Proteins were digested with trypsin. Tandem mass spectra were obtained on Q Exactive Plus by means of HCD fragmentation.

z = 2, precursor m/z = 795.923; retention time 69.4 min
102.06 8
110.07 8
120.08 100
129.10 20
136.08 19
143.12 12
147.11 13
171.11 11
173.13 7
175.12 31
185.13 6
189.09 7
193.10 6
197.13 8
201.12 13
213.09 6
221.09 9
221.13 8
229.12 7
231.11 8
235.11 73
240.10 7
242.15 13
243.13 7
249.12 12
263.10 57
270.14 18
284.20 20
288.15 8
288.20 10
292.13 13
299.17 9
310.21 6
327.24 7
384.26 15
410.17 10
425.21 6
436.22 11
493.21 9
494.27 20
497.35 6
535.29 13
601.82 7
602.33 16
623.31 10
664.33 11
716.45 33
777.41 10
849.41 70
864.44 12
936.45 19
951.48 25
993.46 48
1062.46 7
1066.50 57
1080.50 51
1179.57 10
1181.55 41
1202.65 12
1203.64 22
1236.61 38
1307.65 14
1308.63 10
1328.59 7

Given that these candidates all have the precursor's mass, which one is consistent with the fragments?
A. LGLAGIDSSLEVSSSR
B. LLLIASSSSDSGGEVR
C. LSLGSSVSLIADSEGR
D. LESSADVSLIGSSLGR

Choose A, LGLAGIDSSLEVSSSR. Series b and y, matched ions: 13 for A, 1 for B, 2 for C and 2 for D.

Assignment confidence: 99%
Fragment matches:
ion	m/z
imm(E)	102.06
a2	143.12
b2	171.11
y1	175.12
int GLA	242.15
int SSL-H2O	270.14
b3	284.20
int SSL	288.15
int GLAG	299.17
y4	436.22
y5	535.29
y6	664.33
y7	777.41
y8	864.44
y9	951.48
y10	1066.50
y11	1179.57
y12	1236.61
y13	1307.65
Looks chimeric with: DFFTSGSPEETAFR (2+, m/z 795.86): b2 263.10, b3 410.17, y4 494.27, y5 623.31, y7 849.41, y8 936.45, y9 993.46, y10 1080.50, y11 1181.55